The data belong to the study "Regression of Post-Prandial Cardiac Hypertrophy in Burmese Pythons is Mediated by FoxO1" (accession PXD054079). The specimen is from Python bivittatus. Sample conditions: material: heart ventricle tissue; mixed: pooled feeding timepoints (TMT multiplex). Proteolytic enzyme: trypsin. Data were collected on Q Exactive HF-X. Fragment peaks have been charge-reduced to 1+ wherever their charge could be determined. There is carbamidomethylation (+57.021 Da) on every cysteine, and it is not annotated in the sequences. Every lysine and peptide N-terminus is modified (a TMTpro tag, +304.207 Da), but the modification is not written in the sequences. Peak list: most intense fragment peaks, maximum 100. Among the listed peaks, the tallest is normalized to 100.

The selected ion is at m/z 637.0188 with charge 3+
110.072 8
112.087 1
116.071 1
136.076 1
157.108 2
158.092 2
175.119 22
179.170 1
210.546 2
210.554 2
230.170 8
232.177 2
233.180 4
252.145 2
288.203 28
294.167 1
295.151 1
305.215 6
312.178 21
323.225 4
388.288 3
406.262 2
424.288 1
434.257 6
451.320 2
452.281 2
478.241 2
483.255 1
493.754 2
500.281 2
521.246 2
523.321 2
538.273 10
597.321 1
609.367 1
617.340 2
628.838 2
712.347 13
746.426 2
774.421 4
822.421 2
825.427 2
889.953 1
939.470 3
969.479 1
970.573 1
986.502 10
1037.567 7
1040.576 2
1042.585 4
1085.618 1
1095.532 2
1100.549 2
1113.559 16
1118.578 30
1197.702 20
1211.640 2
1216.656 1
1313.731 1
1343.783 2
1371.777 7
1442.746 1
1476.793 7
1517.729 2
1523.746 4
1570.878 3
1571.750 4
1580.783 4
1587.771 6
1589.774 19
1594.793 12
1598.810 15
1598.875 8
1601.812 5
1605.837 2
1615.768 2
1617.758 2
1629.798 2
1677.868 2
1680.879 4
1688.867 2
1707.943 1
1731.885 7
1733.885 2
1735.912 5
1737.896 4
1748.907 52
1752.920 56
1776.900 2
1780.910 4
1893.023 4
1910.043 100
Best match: EYDLNKPEHR (0.99)
Molecular formula: C72[13C]14H135N19[15N]4O25
Calculated monoisotopic mass: 1908.0351 Da
Precursor mass error: -0.3 ppm
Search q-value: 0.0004
From protein: Transmembrane 9 superfamily member (LOC103066213, A0A9F2QYZ0)
Taxon: Python bivittatus
Measured neutral mass: 1908.035 Da
Order not shown by the fragments: P7-E8
Interpreted peaks: {"175.119": "y1 +R", "312.178": "y2 +H", "538.273": "y4 +PE", "970.573": "y5 +K", "1197.702": "y7 +LN", "434.257": "b1 +E", "597.321": "b2 +Y", "712.347": "b3 +D", "825.427": "b4 +L", "939.470": "b5 +N", "1371.777": "b6 +K", "157.108": "y1-H2O", "158.092": "y1-NH3", "294.167": "y2-H2O", "295.151": "y2-NH3", "521.246": "y4-NH3", "406.262": "a1", "1343.783": "a6", "110.072": "immonium H", "112.087": "immonium R-NH3", "136.076": "immonium Y", "305.215": "cleaved tag"}